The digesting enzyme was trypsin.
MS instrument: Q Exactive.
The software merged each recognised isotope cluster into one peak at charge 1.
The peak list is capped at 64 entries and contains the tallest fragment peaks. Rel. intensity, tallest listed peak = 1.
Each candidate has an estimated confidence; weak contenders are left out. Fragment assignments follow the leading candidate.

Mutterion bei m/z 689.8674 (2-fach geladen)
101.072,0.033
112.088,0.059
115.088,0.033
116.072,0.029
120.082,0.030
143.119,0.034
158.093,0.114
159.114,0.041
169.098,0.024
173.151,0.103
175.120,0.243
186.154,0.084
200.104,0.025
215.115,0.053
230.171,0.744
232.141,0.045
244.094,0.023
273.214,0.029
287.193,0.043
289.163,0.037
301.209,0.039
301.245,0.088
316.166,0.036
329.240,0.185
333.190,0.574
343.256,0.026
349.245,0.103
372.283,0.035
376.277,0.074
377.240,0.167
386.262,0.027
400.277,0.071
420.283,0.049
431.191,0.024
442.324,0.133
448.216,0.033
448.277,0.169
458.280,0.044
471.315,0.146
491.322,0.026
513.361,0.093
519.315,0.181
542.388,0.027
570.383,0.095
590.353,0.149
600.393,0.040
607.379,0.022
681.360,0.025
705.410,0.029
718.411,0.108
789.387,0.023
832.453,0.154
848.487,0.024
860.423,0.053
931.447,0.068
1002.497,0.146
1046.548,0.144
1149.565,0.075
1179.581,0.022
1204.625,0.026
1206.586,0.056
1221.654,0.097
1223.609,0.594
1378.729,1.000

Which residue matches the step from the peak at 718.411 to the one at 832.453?
The gap equals 114.042 and corresponds to asparagine (N), which has a residue mass of 114.043.

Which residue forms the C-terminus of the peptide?
R (arginine).

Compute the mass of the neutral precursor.
Take the m/z, subtract 1.00728, multiply what remains by 2, and you get 1377.720 Da.

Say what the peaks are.
175.120	y1
232.141	y2
333.190	y3
448.216	y4
789.387	y7
860.423	y8
1002.497	y10
377.240	b1
448.277	b2
519.315	b3
590.353	b4
718.411	b5
832.453	b6
1046.548	b8
1204.625	b10
158.093	y1-NH3
215.115	y2-NH3
316.166	y3-NH3
431.191	y4-NH3
349.245	a1
420.283	a2
491.322	a3
681.360	prec-NH3^2+
1378.729	prec
101.072	imm(Q)
112.088	imm(R-NH3)
120.082	imm(F)
230.171	cleaved tag

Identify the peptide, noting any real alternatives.
(tmt)-FAAAQNVDTGR
Reliability: secure

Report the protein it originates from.
3-Hydroxyisobutyrate dehydrogenase (H16_A3004, Q0K7E1), residues 197 to 207.